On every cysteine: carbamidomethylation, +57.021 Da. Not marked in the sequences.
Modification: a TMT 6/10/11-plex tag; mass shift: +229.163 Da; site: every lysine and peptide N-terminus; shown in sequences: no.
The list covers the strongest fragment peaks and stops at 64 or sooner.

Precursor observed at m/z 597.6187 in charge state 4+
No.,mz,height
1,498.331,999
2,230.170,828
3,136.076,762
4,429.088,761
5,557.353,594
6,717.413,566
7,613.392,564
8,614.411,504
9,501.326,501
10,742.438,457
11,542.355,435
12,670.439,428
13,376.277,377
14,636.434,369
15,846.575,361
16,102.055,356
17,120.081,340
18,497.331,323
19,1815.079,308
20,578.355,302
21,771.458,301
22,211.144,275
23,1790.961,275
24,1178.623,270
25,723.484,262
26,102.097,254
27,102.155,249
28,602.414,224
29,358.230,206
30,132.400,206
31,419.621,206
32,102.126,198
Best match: QLAAEAEELKPLFLK, 99%
Modified residues: only the fixed ones
Formula: C103[13C]12H190N21[15N]3O29
Calculated mass: 2386.4444 Da
Precursor error: +0.5 ppm
Matched intensity: 33%
Bond coverage: 9 of 14
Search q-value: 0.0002
Assigned peaks: 613.392 -> b4, 742.438 -> b5, 542.355 -> b3, 376.277 -> y1, 636.434 -> y3, 846.575 -> y5, 102.055 -> immonium E, 120.081 -> immonium F, 771.458 -> b10(2+), 723.484 -> y8(2+), 602.414 -> y6(2+), 358.230 -> b1

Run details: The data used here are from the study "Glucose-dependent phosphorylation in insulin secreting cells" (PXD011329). This one is from Rattus norvegicus. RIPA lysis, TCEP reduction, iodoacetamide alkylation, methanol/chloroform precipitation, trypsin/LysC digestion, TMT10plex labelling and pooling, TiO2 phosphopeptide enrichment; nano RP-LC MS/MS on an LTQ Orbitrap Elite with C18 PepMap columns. Sample conditions: strain: INS-1E; material: cell lysate; medium: Krebs-Ringer bicarbonate HEPES buffer; multiplexed conditions: high glucose 16.7 mM and low glucose 2.5 mM at 5, 30 and 60 min. Digestion of the proteins employed trypsin. Analysis was carried out on LTQ Orbitrap Elite.